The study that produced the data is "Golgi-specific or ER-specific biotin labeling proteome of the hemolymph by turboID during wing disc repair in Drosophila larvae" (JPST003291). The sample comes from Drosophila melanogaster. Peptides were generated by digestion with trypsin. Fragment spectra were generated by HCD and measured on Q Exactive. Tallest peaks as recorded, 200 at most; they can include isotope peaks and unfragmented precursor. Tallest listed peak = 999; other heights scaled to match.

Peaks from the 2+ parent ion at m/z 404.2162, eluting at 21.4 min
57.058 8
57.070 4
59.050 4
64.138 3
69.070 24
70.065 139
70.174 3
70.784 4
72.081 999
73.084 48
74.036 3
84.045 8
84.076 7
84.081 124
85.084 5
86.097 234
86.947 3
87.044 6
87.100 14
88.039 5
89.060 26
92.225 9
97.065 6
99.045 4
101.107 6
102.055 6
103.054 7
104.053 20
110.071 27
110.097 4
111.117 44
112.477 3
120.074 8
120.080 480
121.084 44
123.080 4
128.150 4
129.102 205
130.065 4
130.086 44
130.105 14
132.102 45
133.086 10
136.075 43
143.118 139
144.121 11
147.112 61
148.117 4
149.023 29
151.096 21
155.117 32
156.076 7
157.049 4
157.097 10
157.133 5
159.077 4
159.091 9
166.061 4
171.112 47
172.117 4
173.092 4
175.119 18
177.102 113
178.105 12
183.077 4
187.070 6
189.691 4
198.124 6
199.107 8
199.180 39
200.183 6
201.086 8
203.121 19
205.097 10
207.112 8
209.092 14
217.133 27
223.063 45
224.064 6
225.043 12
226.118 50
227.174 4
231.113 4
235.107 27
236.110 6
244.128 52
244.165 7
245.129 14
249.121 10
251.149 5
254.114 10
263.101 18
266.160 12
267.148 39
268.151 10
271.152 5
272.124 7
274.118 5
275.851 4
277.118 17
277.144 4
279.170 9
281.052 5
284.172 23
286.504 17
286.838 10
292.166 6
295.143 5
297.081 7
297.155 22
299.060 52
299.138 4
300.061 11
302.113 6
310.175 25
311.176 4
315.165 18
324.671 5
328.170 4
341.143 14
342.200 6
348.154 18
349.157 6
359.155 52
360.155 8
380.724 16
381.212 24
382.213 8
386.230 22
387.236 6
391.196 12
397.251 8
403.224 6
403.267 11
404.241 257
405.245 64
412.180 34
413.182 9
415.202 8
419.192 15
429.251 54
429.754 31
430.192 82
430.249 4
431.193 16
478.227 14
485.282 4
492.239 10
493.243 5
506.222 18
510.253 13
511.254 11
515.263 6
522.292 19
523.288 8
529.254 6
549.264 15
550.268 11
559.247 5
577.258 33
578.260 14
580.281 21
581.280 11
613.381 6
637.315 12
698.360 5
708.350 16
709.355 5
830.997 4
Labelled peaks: 72.081 (Imm-V), 73.084 (Imm-V 13C), 84.081 (Imm-K-NH3), 85.084 (Imm-K-NH3 13C), 86.097 (Imm-L/I), 87.100 (Imm-L/I 13C), 88.039 (Imm-D), 101.107 (Imm-K), 120.080 (Imm-F), 121.084 (Imm-F 13C), 132.102 (y1+), 143.118 (a2+), 144.121 (a2+ 13C), 159.077 (AD-CO internal), 171.112 (b2+), 172.117 (b2+ 13C), 187.070 (AD internal), 199.107 (b4-NH3++), 235.107 (DF-CO internal), 236.110 (DF-CO internal 13C), 244.128 (DK internal), 245.129 (DK internal 13C), 263.101 (DF internal), 279.170 (y2+), 315.165 (ADK internal), 359.155 (DKD internal), 360.155 (DKD internal 13C), 391.196 (KDF internal), 430.192 (ADKD internal), 431.193 (ADKD internal 13C), 506.222 (DKDF internal), 522.292 (y4+), 529.254 (b5+), 637.315 (y5+), 708.350 (y6+), 709.355 (y6+ 13C)
Peptide: VADKDFL
Assignment confidence: unlikely
Next best: none in contention
Observed mass: 806.418 Da